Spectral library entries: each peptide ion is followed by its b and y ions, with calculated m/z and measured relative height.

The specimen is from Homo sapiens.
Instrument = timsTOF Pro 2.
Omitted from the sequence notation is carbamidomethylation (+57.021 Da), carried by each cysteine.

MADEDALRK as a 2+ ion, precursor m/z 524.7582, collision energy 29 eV
[917.469,33] <y8>
[902.404,57] <b8>
[846.432,57] <y7>
[731.405,68] <y6>
[602.362,66] <y5>
[487.335,100] <y4>
[416.298,52] <y3>
[303.214,50] <y2>

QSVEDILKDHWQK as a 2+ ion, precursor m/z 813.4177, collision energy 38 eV
[1311.669,86] <y10>
[1182.627,46] <y9>
[1067.600,36] <y8>
[1028.526,53] <b9>
[954.516,68] <y7>
[913.499,60] <b8>
[841.432,52] <y6>
[713.337,89] <y5>
[672.320,42] <b6>
[598.310,21] <y4>
[559.236,100] <b5>
[275.171,74] <y2>

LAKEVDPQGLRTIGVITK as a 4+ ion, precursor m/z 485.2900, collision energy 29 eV
[1282.784,23] <y12>
[1057.673,29] <y10>
[938.494,3] <b9>
[753.414,23] <b7>
[699.409,46] <y13++>
[656.361,24] <b6>
[641.896,37] <y12++>
[630.419,48] <y6>
[593.369,55] <y11++>
[541.334,27] <b5>
[529.340,100] <y10++>
[517.334,18] <y5>
[442.266,59] <b4>
[361.245,41] <y3>
[248.160,42] <y2>

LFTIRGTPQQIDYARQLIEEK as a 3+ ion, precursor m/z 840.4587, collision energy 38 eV
[1505.796,21] <y12>
[1370.743,13] <b12>
[1264.653,14] <y10>
[1203.642,15] <y20++>
[1187.132,33] <b20++>
[1149.626,18] <y9>
[1142.632,12] <b10>
[1130.108,24] <y19++>
[1122.610,41] <b19++>
[1058.089,33] <b18++>
[1023.042,25] <y17++>
[1014.573,24] <b9>
[1001.547,35] <b17++>
[986.563,13] <y8>
[945.005,25] <b16++>
[944.992,11] <y16++>
[915.526,28] <y7>
[880.976,37] <b15++>
[865.957,25] <y14++>
[789.462,33] <b7>
[767.407,24] <b13++>
[759.425,13] <y6>
[689.372,16] <y11++>
[688.414,17] <b6>
[631.393,45] <b5>
[631.366,8] <y5>
[628.362,28] <b11++>
[575.317,100] <y9++>
[571.819,13] <b10++>
[518.282,23] <y4>
[507.790,30] <b9++>
[458.267,31] <y7++>
[405.198,36] <y3>
[362.207,34] <b3>
[276.155,25] <y2>

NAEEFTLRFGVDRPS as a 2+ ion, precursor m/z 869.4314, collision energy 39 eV
[961.474,55] <b8>
[805.373,100] <b7>
[777.389,93] <y7>
[630.321,33] <y6>
[573.299,55] <y5>
[474.231,84] <y4>
[444.173,55] <b4>
[359.204,59] <y3>

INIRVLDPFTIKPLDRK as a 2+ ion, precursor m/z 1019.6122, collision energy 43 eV
[1442.837,61] <y12>
[1214.726,100] <y10>
[824.499,64] <b7>
[756.473,84] <y6>
[596.388,39] <b5>

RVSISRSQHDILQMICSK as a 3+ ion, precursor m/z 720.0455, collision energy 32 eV
[1006.512,24] <b17++>
[1001.514,43] <y17++>
[992.527,61] <y8>
[882.981,69] <b15++>
[826.438,72] <b14++>
[766.359,6] <y6>
[760.918,27] <b13++>
[699.426,66] <b6>
[696.889,67] <b12++>
[583.805,100] <b10++>
[394.175,45] <y3>

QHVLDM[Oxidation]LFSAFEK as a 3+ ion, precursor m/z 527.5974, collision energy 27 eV
[988.481,41] <y8>
[853.424,24] <b7>
[841.445,27] <y7>
[740.340,18] <b6>
[728.361,48] <y6>
[593.304,41] <b5>
[581.293,100] <y5>
[494.261,43] <y4>
[478.277,27] <b4>
[421.226,51] <y7++>
[370.673,70] <b6++>
[365.193,96] <b3>

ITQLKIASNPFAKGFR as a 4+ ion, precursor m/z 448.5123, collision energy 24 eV
[822.462,67] <y7>
[725.409,90] <y6>
[724.922,58] <y13++>
[668.380,78] <y12++>
[604.333,91] <y11++>
[547.791,100] <y10++>
[363.208,60] <y6++>
[343.198,79] <b3>

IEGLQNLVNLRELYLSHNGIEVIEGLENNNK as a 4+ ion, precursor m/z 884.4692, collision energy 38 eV
[1374.240,5] <b24++>
[1258.627,37] <y11>
[1253.177,40] <b22++>
[1203.642,41] <b21++>
[1129.585,33] <y10>
[1030.516,33] <y9>
[1022.011,40] <y18++>
[917.432,67] <y8>
[883.937,35] <y16++>
[867.493,36] <b8>
[840.421,44] <y15++>
[788.390,56] <y7>
[768.425,40] <b7>
[731.368,67] <y6>
[690.386,38] <b12++>
[618.284,100] <y5>
[565.296,15] <y10++>
[541.298,48] <b5>
[489.242,34] <y4>
[459.220,64] <y8++>
[413.239,69] <b4>
[394.698,67] <y7++>
[300.155,49] <b3>
[243.134,52] <b2>

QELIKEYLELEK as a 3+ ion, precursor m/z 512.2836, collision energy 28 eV
[1051.567,24] <y8>
[923.472,47] <y7>
[904.477,40] <b7>
[794.429,35] <y6>
[703.893,41] <y11++>
[639.371,49] <y10++>
[631.366,33] <y5>
[612.372,26] <b5>
[582.829,39] <y9++>
[526.287,65] <y8++>
[518.282,100] <y4>
[509.284,37] <b8++>
[484.277,24] <b4>
[389.239,43] <y3>
[371.193,33] <b3>
[316.187,50] <y5++>
[276.155,33] <y2>

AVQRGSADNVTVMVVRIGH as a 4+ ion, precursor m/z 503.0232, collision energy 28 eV
[1110.645,30] <y10>
[1011.577,35] <y9>
[998.501,25] <b10>
[910.529,40] <y8>
[899.433,72] <b9>
[811.461,86] <y7>
[785.390,67] <b8>
[777.906,49] <y15++>
[680.420,100] <y6>
[670.363,44] <b7>
[670.361,51] <y12++>
[599.326,35] <b6>
[581.352,58] <y5>
[555.826,61] <y10++>
[550.278,74] <b11++>
[512.294,4] <b5>
[506.292,65] <y9++>
[499.754,54] <b10++>
[482.283,33] <y4>
[455.768,36] <y8++>
[455.272,4] <b4>
[450.220,42] <b9++>
[406.234,39] <y7++>
[393.199,33] <b8++>
[340.714,51] <y6++>
[291.180,65] <y5++>

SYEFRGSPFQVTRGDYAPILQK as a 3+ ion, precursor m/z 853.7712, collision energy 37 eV
[1207.100,68] <b21++>
[1143.071,27] <b20++>
[1086.529,87] <b19++>
[1029.987,74] <b18++>
[981.461,61] <b17++>
[938.999,96] <y17++>
[864.410,58] <b15++>
[832.493,6] <y7>
[818.446,73] <y14++>
[778.386,58] <b13++>
[700.336,69] <b12++>
[683.315,100] <b5>
[598.392,78] <y5>
[580.825,6] <y10++>
[388.255,85] <y3>
[275.171,71] <y2>

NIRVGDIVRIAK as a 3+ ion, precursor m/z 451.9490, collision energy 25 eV
[871.536,4] <y8>
[867.505,31] <b8>
[814.515,8] <y7>
[699.488,17] <y6>
[655.352,25] <b6>
[620.398,22] <y11++>
[604.367,100] <b11++>
[586.404,51] <y5>
[568.849,28] <b10++>
[563.856,38] <y10++>
[512.307,21] <b9++>
[487.335,40] <y4>
[485.806,49] <y9++>
[483.304,15] <b4>
[436.272,31] <y8++>
[407.761,47] <y7++>
[350.247,27] <y6++>
[331.234,22] <y3>
[328.180,50] <b6++>
[228.134,24] <b2>